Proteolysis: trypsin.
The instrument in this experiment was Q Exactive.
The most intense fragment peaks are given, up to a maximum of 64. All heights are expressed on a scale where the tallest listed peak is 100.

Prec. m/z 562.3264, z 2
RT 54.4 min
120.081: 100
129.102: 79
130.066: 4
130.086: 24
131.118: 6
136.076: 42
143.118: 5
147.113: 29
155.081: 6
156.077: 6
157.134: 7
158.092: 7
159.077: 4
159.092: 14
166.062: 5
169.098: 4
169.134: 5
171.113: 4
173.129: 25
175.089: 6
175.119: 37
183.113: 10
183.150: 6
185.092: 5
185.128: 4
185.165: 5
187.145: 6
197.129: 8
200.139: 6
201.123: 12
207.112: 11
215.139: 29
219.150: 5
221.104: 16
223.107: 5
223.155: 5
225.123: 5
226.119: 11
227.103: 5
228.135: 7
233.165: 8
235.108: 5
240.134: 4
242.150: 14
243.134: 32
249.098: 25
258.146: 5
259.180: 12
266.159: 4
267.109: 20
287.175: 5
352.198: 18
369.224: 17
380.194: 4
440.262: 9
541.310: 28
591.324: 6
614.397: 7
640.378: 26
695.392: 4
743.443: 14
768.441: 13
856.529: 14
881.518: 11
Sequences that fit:
1. LELQVTAPPR, secure, 99%
Mods: none
Formula: C50H86N14O15
Mass error: -1.3 ppm
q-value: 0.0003
Measured neutral mass: 1122.638 Da
Stretches of unproven order: L1-E2
Fragment annotation: y1 = 175.12; y3 = 369.22; y4 = 440.26; y5 = 541.31; y6 = 640.38; y7 = 768.44; y8 = 881.52; b2 = 243.13; y1-17 = 158.09; y3-17 = 352.20; b2-18 = 225.12; a2 = 215.14